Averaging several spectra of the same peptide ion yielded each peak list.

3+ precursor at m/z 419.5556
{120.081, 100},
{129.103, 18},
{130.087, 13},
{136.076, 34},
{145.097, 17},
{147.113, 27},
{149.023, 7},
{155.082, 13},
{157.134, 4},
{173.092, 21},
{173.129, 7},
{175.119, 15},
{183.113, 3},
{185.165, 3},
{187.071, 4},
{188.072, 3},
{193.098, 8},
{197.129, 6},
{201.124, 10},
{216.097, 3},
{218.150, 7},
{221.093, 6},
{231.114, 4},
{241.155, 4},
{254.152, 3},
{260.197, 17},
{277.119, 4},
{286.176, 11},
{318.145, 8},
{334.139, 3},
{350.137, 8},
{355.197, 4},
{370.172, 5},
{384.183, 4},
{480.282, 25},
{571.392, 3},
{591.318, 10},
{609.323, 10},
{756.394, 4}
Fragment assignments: 120.081 is imm(F), 129.103 is y1-H2O, 130.087 is y1-NH3, 136.076 is imm(Y), 145.097 is a2, 147.113 is y1, 155.082 is b2-H2O, 173.092 is b2, 173.129 is internal IS-CO, 183.113 is internal IS-H2O, 187.071 is internal EG, 193.098 is internal GY-CO, 201.124 is internal IS, 216.097 is internal SQ, 221.093 is internal GY, 260.197 is y2, 277.119 is internal FE, 286.176 is b3, 334.139 is internal FEG, 350.137 is internal EGY, 355.197 is b4-H2O, 480.282 is y4, 591.318 is y5-H2O, 609.323 is y5, 756.394 is y6
Candidates:
* TAISQFEGYIK [confident]
Modifications: none
Protein match: Lon protease (lon, P0A9M0)
Protein positions: 133-143
Protein's organism: Escherichia coli

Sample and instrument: The material is from Escherichia coli. MS2 fragmentation method: HCD.